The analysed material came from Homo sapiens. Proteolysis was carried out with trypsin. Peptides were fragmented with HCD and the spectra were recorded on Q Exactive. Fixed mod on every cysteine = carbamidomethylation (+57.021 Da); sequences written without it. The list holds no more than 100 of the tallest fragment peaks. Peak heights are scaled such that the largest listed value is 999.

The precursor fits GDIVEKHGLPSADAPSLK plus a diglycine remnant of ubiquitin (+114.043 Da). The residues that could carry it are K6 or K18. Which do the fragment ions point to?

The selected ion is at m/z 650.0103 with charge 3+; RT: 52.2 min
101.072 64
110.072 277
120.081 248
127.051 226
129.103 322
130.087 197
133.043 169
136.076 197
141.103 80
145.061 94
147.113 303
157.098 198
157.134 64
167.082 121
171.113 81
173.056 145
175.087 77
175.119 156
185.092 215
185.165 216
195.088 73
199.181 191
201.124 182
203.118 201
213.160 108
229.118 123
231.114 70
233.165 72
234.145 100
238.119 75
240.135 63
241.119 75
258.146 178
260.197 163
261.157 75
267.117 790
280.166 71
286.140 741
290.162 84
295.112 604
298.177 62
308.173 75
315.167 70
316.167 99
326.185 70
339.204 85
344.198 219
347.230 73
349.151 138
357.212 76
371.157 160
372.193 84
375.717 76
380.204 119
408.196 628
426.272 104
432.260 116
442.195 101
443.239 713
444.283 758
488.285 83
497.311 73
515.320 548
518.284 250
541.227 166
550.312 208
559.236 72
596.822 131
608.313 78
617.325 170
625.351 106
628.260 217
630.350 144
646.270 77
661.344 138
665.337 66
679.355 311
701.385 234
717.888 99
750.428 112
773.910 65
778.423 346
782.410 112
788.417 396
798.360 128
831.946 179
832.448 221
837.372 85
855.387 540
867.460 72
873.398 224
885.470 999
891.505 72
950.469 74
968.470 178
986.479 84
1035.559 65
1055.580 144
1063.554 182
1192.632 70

The site of modification is K6; the peptide is GDIVEK(+114.04)HGLPSADAPSLK. On the basis of y9(2+) at 443.239, y4 at 444.283 and y9 at 885.470, the site that fits is K6, not K18.

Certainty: 99%
Ions assigned: 147.113 (y1) | 260.197 (y2) | 347.230 (y3) | 444.283 (y4) | 515.320 (y5) | 630.350 (y6) | 701.385 (y7) | 788.417 (y8) | 885.470 (y9) | 443.239 (y9(2+)) | 1055.580 (y11) | 1192.632 (y12) | 596.822 (y12(2+)) | 717.888 (y13(2+)) | 782.410 (y14(2+)) | 831.946 (y15(2+)) | 173.056 (b2) | 286.140 (b3) | 950.469 (b8) | 1063.554 (b9) | 129.103 (y1-H2O) | 130.087 (y1-NH3) | 426.272 (y4-H2O) | 497.311 (y5-H2O) | 867.460 (y9-H2O) | 145.061 (a2) | 258.146 (a3) | 1035.559 (a9) | 280.166 (int(LPS-H2O)) | 298.177 (int(LPS)) | 308.173 (int(HGL)) | 371.157 (int(PSAD)) | 442.195 (int(PSADA)) | 550.312 (int(K(+114.04)HGL)) | 608.313 (int(VEK(+114.04)H)) | 110.072 (imm H) | 832.448 (y15(2+)+i)